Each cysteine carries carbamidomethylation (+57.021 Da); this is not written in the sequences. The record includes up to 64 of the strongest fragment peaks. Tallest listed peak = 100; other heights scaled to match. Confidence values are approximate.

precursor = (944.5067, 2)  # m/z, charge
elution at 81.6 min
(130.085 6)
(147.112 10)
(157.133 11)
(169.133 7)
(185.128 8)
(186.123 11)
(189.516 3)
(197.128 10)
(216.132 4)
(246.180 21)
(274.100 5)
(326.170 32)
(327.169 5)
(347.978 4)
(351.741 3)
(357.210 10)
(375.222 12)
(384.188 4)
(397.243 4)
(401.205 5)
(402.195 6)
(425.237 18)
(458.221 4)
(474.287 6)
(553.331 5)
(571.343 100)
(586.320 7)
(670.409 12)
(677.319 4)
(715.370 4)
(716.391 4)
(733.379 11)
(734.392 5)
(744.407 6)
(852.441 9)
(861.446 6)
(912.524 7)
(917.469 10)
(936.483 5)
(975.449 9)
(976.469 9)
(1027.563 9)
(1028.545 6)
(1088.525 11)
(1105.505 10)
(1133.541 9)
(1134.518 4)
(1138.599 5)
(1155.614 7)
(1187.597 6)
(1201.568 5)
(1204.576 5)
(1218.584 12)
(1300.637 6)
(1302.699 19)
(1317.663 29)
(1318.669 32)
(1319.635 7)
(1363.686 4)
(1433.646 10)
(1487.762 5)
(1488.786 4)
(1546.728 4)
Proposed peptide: AISEGKFQDEIVPVEVK (secure)
Modifications: none
Theoretical neutral mass: 1886.9989 Da
Precursor mass error: -0.1 ppm
Bonds covered: 14 of 16
Protein: acetyl-CoA C-acyltransferase (BATR1942_14335, A0ABM5M0X5)
Neutral mass: 1886.999 Da
Order not shown by the fragments: A1-I2, S3-E4
Peak labels: 130.085 = y1-17 | 147.112 = y1 | 157.133 = a2 | 169.133 = internal VP-28 | 185.128 = b2 | 186.123 = internal GK | 197.128 = internal VP | 246.180 = y2 | 274.100 = internal SEG | 326.170 = internal PVE | 357.210 = y3-18 | 375.222 = y3 | 401.205 = b4 | 402.195 = internal SEGK | 425.237 = internal VPVE | 458.221 = b5 | 474.287 = y4 | 553.331 = y5-18 | 571.343 = y5 | 586.320 = b6 | 670.409 = y6 | 715.370 = b7-18 | 733.379 = b7 | 744.407 = y13^2 | 852.441 = y15^2 | 861.446 = b8 | 912.524 = y8 | 976.469 = b9 | 1027.563 = y9 | 1105.505 = b10 | 1138.599 = y10-17 | 1155.614 = y10 | 1201.568 = b11-17 | 1218.584 = b11 | 1300.637 = b12-17 | 1302.699 = y11 | 1317.663 = b12 | 1318.669 = b12 13C

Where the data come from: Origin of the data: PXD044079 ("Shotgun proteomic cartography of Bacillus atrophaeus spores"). This sample is of Bacillus atrophaeus ATCC 9372 origin. Shotgun proteomics was used to catalogue the proteome of Bacillus atrophaeus spores, a biological indicator used to test decontamination procedures. Four spore protein samples were analysed. The digest was prepared with trypsin. These spectra were measured on Q Exactive HF.